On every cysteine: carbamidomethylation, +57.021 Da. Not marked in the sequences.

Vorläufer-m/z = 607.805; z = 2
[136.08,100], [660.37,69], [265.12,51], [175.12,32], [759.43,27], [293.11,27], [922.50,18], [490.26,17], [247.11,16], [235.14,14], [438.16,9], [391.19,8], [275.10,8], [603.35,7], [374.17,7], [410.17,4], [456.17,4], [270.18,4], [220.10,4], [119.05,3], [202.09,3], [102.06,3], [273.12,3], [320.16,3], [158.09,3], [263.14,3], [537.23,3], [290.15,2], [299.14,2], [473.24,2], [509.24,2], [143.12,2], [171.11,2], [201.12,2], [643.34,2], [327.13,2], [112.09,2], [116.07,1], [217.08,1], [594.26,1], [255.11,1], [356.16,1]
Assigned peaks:
y1	175.12
y2	290.15
y3	391.19
y4	490.26
y5	603.35
y6	660.37
y7	759.43
y8	922.50
b2	293.11
b3	456.17
y1-NH3	158.09
y2-NH3	273.12
y3-NH3	374.17
y4-NH3	473.24
y6-NH3	643.34
b2-H2O	275.10
b3-H2O	438.16
b4-H2O	537.23
b5-H2O	594.26
a1	102.06
a2	265.12
int(GI-CO)	143.12
int(GI)	171.11
int(VT)	201.12
int(TD)	217.08
int(YV-CO)	235.14
int(YV)	263.14
int(VGI)	270.18
int(YY-CO)	299.14
int(YVG)	320.16
int(YY)	327.13
R-NH3 immonium	112.09
Y immonium	136.08
Peptide call: EYYVGIVTDR - 0.99
Mods: none
Chemical formula: C55H83N13O18
Calculated monoisotopic mass: 1213.5979 Da
Matched intensity: 92%
Cleavages seen: 8 of 9
Organism: Bordetella bronchiseptica
Observed mass: 1213.595 Da

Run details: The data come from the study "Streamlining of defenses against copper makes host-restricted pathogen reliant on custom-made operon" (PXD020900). Sample: Bordetella bronchiseptica. Experimental condition: material: cells; medium: Stainer-Scholte medium. Digestion: trypsin. The measurements were made on Q Exactive.